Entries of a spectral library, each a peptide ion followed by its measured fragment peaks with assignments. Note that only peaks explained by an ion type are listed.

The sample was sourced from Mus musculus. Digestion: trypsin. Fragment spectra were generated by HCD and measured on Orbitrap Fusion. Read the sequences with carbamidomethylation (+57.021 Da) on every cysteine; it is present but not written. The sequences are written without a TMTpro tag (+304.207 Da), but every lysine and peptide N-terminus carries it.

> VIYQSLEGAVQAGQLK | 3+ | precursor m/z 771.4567
[101.071 9] imm. Q
[136.076 13] imm. Y
[200.103 6] int. QA
[228.135 16] int. VQ
[243.134 9] int. LE
[257.125 7] int. QAG
[292.130 7] int. YQ
[299.172 8] int. AVQ
[300.156 10] int. LEG
[305.215 16] whole tag
[330.166 5] int. SLE
[376.289 7] a1
[387.189 6] int. SLEG
[404.284 28] b1
[451.321 100] y1
[458.225 5] int. QSLE
[517.369 51] b2
[564.406 49] y2
[675.438 7] y3-NH3
[680.432 37] b3
[692.463 9] y3
[749.486 60] y4
[808.491 45] b4
[820.523 42] y5
[877.512 38] b5-H2O
[895.523 50] b5
[931.559 15] y6-NH3
[948.581 15] y6
[990.594 10] b6-H2O
[1008.606 12] b6
[1137.649 18] b7
[1194.671 18] b8
[1237.721 6] a9
[1265.709 22] b9
[1364.774 9] b10
Est. probability: 99%